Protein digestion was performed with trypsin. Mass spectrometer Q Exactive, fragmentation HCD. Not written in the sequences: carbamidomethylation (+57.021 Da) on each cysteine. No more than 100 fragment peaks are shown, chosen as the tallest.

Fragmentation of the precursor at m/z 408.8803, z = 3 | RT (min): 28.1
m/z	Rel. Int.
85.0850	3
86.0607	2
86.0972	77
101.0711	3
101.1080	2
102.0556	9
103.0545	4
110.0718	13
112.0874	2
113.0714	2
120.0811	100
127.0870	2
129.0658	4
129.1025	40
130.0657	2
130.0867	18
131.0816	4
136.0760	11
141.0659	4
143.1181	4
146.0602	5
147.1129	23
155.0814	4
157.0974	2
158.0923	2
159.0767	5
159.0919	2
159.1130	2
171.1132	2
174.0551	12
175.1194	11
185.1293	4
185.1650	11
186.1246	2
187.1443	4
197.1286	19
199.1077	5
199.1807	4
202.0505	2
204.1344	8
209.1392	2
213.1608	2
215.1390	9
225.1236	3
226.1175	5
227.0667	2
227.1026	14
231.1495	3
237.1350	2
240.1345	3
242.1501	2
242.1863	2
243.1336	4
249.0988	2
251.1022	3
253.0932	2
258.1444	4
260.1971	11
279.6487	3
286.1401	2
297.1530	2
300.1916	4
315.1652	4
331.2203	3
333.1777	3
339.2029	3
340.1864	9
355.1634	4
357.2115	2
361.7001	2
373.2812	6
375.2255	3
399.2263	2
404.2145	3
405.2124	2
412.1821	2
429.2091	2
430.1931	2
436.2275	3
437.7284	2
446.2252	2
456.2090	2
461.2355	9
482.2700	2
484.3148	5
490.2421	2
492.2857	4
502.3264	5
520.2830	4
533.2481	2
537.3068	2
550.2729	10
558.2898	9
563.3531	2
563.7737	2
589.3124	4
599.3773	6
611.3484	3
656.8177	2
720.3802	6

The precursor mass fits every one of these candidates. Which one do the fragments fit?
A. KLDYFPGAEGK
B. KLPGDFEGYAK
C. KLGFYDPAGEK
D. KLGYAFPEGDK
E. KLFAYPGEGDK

A: KLDYFPGAEGK. Matched b and y ions: 9 for A, 2 for B, 4 for C, 2 for D and 2 for E.

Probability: 0.99
Fragment assignments: 86.10 (imm L/I) | 101.07 (int GA-28) | 101.11 (a1) | 102.06 (imm E) | 120.08 (imm F) | 127.09 (int PG-28) | 129.07 (int GA) | 129.10 (y1-18) | 130.09 (y1-17) | 136.08 (imm Y) | 147.11 (y1) | 155.08 (int PG) | 186.12 (y2-18) | 204.13 (y2) | 226.12 (int PGA) | 242.19 (b2) | 279.65 (y6^2+) | 315.17 (y3-18) | 333.18 (y3) | 339.20 (b3-18) | 340.19 (b3-17) | 355.16 (int PGAE) | 357.21 (b3) | 404.21 (y4) | 412.18 (int PGAEG) | 437.73 (b8-18^2+) | 461.24 (y5) | 558.29 (y6)